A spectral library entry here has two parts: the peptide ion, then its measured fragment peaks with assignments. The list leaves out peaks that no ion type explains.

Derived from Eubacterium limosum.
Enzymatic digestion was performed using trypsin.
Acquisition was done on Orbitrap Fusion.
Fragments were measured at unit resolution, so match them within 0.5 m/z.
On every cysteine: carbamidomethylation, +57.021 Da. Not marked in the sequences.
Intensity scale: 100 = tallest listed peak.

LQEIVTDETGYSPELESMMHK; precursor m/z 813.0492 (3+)
1098.61 <100> = y19^2+
928.09 <46> = y16^2+
977.64 <45> = y17^2+
1034.13 <34> = y18^2+
877.56 <16> = y15^2+
1089.52 <11> = y19-H2O^2+
371.16 <8> = b3
551.41 <6> = y9^2+
583.37 <4> = b5
1101.37 <4> = y9
704.69 <4> = y12^2+
484.32 <3> = b4
875.40 <3> = y7
755.42 <3> = y13^2+
Estimated confidence: confident, 99%

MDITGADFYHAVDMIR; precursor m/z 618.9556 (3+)
748.64 <100> = y13^2+
805.13 <75> = y14^2+
698.12 <75> = y12^2+
862.65 <43> = y15^2+
247.12 <12> = b2
360.20 <11> = b3
461.22 <11> = b4
537.23 <11> = y14^3+
613.22 <11> = p-H2O^3+
634.04 <10> = y10^2+
669.53 <9> = y11^2+
443.24 <7> = b4-H2O
704.51 <3> = y6
419.31 <3> = y3
739.58 <3> = y13-H2O^2+
589.36 <2> = b6
534.37 <2> = y4
219.16 <2> = a2
462.28 <2> = b4 M+1
444.29 <2> = b4-H2O M+1
Estimated confidence: confident, 99%

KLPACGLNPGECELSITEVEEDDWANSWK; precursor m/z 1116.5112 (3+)
1164.26 <100> = b21^2+
985.78 <68> = b18^2+
1407.95 <66> = b25^2+
1035.26 <65> = b19^2+
1099.65 <65> = b20^2+
1279.47 <63> = y10
870.52 <45> = b16^2+
1464.70 <45> = b26^2+
921.28 <45> = b17^2+
1372.23 <43> = b24^2+
1150.33 <40> = y9
1280.37 <37> = y10 M+1
1601.30 <37> = b28^2+
1221.60 <36> = b22^2+
1608.63 <34> = y13
605.29 <33> = y5
1026.10 <30> = y17^2+
1609.67 <28> = y13 M+1
861.62 <27> = y14^2+ or b16-H2O^2+
1247.50 <26> = y21^2+
854.50 <26> = b8
912.31 <25> = b17-H2O^2+ or b17-NH3^2+
Estimated confidence: confident, 99%

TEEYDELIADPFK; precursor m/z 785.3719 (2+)
506.26 <100> = y4
577.19 <75> = y5
767.30 <67> = b6
1339.47 <58> = y11
391.19 <55> = y3
1179.43 <44> = b10
1047.54 <40> = y9
690.32 <38> = y6
803.52 <37> = y7
880.35 <35> = b7
749.23 <31> = b6-H2O
638.18 <29> = b5
507.19 <26> = y4 M+1
862.25 <23> = b7-H2O
Estimated confidence: confident, 99%